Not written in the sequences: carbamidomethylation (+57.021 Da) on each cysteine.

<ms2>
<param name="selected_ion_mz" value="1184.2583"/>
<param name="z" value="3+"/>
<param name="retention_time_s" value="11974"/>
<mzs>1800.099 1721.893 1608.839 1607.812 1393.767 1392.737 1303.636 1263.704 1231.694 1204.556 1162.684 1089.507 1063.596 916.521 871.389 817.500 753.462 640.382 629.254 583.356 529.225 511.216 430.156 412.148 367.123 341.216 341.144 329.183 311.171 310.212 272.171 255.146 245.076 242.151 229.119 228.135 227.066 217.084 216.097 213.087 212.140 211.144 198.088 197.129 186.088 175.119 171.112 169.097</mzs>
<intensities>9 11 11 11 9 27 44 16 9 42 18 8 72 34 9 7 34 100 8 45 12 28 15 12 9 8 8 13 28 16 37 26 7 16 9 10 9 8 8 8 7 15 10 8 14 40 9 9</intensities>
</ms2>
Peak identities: y1 at 175.119; y2 at 272.171; y5 at 583.356; y6 at 640.382; y7 at 753.462; y8 at 916.521; y9 at 1063.596; y10 at 1162.684; y11 at 1263.704; y12 at 1392.737; y14 at 1607.812; y15 at 1721.893; b2 at 245.076; b4 at 430.156; b5 at 529.225; y2-NH3 at 255.146; b2-H2O at 227.066; b4-H2O at 412.148; b5-H2O at 511.216; a2 at 217.084; int LG at 171.112; int AN at 186.088; int SQ-H2O at 198.088; int LP at 211.144; int SQ at 216.097; int LN at 228.135; int EV at 229.119
Peptide: EDANVFASAMMHALEVLNSQETVFYLGPTLPR
Estimated probability: 90%
PTMs: none
Chemical formula: C158H244N40O49S2
Theoretical neutral mass: 3549.7272 Da
From protein: WH1 domain-containing protein (SCAF4, A0ABI7WMS3)
Taxon: Felis catus
Neutral mass: 3549.753 Da

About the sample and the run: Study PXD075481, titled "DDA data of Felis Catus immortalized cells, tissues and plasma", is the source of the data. The biological material was derived from Felis catus. Experimental condition: material: brain tissue; health: healthy. The digest was prepared with trypsin. Setup: Q Exactive HF, HCD.